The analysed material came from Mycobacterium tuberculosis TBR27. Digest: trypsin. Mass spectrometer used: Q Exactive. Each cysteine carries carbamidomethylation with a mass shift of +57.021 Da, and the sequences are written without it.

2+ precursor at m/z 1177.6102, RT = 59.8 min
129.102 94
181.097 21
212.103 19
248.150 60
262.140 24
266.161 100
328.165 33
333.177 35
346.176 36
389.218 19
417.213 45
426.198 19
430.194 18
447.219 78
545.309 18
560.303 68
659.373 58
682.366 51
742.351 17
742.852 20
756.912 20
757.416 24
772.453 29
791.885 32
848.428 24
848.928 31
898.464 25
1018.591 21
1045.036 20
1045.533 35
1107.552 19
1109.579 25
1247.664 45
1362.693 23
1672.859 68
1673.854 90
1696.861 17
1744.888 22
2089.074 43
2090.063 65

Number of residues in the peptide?
Residues: 22.

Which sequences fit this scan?
HKPTFAPNVDGGDFVIVINADK (confidence 0.99)

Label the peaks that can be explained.
129.102: y1-H2O+
212.103: PN internal
248.150: b2-H2O+
262.140: y2+
266.161: b2+
328.165: PTF-H2O internal
333.177: y3+
346.176: PTF internal
417.213: PTFA internal
426.198: PNVD internal
430.194: y4-NH3+
447.219: y4+
560.303: y5+
659.373: y6+
682.366: b6+
742.351: b14++
742.852: b14++ 13C
772.453: y7+
791.885: b15++
848.428: b16++
848.928: b16++ 13C
1018.591: y9+
1045.036: y20++
1045.533: y20++ 13C
1107.552: b10+
1247.664: y12+
1362.693: y13+
1672.859: y16+
1673.854: y16+ 13C
2089.074: y20+
2090.063: y20+ 13C